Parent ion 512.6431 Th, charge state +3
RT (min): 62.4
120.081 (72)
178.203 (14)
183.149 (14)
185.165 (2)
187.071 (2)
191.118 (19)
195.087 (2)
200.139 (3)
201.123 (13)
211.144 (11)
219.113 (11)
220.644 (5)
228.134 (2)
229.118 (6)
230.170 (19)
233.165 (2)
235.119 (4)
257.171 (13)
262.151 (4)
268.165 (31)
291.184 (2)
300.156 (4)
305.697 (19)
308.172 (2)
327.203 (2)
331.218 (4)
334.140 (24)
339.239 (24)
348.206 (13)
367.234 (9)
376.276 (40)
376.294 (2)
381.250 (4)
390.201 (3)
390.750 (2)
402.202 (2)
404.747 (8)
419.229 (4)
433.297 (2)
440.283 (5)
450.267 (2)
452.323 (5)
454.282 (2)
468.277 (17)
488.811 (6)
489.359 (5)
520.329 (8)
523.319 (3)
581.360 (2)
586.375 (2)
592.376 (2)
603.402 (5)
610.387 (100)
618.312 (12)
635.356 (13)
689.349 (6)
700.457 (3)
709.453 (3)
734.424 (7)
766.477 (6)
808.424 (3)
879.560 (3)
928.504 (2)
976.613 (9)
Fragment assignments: 376.276 y1; 257.171 y2(2+); 610.387 y3; 305.697 y3(2+); 709.453 y4; 766.477 y5; 879.560 y6; 440.283 y6(2+); 976.613 y7; 488.811 y7(2+); 219.113 b2; 334.140 b3; 592.376 y3-18; 191.118 a2; 183.149 int. LP-28; 187.071 int. AD; 201.123 int. DI-28; 211.144 int. LP; 229.118 int. DI; 235.119 int. PH; 268.165 int. PLG; 300.156 int. ADI; 367.234 int. PLGV; 381.250 int. LPLG; 120.081 imm F; 230.170 tag ion
Proposed peptide: FADILPLGVPHK(tmt) (very high, 99%)
Mods: a TMT 6/10/11-plex tag on K12 | Elemental formula: C71[13C]4H119N16[15N]O17 | Monoisotopic mass: 1534.9074 Da | Precursor mass error: +0.0 ppm | Bonds covered: 9 of 11 | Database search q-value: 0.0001 | Precursor neutral mass: 1534.907 Da

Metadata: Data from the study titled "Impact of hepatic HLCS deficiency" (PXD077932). This one is from Mus musculus. Conditions of this sample: run type: fraction series; material: liver; genotype: Hlcs floxed; time: 24 h fasted; tmt mix: eGFP-injected control and iCre-injected Hlcs liver knockout; fraction: 10. The proteins were cleaved with trypsin. Mass spectrometer: Orbitrap Fusion Lumos. Fragmentation method: HCD.